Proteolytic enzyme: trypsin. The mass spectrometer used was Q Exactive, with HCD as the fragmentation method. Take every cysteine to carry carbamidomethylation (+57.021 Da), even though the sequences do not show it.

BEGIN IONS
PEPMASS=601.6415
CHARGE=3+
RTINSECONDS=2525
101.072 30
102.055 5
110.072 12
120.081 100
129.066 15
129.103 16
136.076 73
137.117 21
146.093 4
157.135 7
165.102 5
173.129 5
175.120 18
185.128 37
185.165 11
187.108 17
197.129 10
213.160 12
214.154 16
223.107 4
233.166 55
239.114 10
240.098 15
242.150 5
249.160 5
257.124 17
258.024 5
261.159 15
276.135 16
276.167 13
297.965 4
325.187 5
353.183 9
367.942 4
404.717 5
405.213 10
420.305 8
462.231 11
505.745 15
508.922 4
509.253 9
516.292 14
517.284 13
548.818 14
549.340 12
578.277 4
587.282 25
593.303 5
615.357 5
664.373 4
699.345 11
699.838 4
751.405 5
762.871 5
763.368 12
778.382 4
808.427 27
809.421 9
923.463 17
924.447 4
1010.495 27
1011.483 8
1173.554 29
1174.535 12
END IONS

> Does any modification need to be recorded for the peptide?
Yes, the following: a heavy SILAC label on K14 and a heavy SILAC label on R15.

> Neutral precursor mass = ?
Take the m/z, subtract 1.00728, multiply what remains by 3, and you get 1801.903 Da.

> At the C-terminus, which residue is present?
Arginine, i.e. R.

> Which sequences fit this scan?
LFQQIYSDGSDEVK[Label:13C(6)15N(2)]R[Label:13C(6)15N(4)]
Est. probability: 0.99

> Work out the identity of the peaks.
101.072 imm(Q), 102.055 imm(E), 120.081 imm(F), 136.076 imm(Y), 185.128 y1, 214.154 QI-CO internal, 233.166 a2, 242.150 QI internal, 257.124 QQ internal, 261.159 b2, 276.135 FQ internal, 404.717 y7++, 405.213 QIY internal, 420.305 y3, 462.231 y8++, 505.745 y9++, 517.284 b4, 549.340 y4, 578.277 y10-H2O++, 587.282 y10++, 664.373 y5, 699.345 y12-NH3++, 751.405 y6, 762.871 y13-H2O++, 763.368 y13-NH3++, 808.427 y7, 923.463 y8, 1010.495 y9, 1173.554 y10

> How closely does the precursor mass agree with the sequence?
Computed m/z 601.6395, giving +3.4 ppm error.